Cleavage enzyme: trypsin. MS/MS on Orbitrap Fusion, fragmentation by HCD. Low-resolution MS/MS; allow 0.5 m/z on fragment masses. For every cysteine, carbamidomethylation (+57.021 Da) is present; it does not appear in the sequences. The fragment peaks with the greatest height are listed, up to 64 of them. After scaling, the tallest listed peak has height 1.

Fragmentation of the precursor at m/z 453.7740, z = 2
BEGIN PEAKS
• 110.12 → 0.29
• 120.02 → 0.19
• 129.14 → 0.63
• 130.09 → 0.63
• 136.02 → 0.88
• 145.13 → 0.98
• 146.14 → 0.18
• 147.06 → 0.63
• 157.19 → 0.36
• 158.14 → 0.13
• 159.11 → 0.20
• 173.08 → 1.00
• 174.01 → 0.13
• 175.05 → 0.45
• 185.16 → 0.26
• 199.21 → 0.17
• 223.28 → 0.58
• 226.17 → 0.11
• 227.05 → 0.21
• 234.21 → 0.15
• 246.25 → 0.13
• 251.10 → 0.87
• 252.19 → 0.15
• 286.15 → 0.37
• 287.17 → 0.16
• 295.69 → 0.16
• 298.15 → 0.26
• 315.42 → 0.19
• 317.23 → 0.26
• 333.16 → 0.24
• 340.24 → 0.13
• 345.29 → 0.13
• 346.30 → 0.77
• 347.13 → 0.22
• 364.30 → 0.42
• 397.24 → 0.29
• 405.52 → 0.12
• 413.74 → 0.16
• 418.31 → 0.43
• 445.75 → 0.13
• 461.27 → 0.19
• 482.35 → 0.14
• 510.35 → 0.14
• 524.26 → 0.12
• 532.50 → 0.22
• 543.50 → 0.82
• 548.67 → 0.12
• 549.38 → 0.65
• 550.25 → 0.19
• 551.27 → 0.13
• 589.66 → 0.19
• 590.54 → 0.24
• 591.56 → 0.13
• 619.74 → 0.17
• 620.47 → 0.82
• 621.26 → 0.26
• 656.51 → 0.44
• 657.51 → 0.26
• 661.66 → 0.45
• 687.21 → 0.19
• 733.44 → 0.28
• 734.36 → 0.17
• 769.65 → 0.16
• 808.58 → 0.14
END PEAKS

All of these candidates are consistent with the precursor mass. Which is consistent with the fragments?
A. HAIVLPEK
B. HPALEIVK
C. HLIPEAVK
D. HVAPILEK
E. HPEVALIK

C. Looking at matched b and y ions, we get 2 for A, 5 for B, 13 for C, 3 for D and 4 for E.

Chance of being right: 99%
Fragment ions: {"y1-H2O": 129.14, "y1": 147.06, "a2": 223.28, "y2": 246.25, "b2": 251.10, "y3": 317.23, "b3-H2O": 346.30, "b3": 364.30, "b4": 461.27, "y5": 543.50, "b5": 590.54, "y6": 656.51, "y7": 769.65}